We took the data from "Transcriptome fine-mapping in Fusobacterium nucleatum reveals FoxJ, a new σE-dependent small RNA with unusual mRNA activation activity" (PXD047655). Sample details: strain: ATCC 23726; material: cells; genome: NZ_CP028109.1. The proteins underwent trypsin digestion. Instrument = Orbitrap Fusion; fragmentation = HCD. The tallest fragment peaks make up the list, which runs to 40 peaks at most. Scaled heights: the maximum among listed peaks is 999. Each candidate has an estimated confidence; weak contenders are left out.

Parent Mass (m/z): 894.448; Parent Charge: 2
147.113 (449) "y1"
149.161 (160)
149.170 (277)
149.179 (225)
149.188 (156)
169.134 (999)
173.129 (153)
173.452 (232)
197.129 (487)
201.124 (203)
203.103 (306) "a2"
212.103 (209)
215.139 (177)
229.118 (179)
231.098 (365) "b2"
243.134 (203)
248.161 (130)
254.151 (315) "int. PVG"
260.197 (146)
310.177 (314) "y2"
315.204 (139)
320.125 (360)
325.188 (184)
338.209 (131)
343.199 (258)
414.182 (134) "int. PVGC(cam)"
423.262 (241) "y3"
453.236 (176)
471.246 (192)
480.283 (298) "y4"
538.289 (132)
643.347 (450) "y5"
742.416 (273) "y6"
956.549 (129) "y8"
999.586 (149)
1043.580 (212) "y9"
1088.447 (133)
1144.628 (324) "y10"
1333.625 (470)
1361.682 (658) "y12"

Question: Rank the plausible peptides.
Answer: TEPVGC(cam)TSTIVYGLYK
Chance of being right: 0.99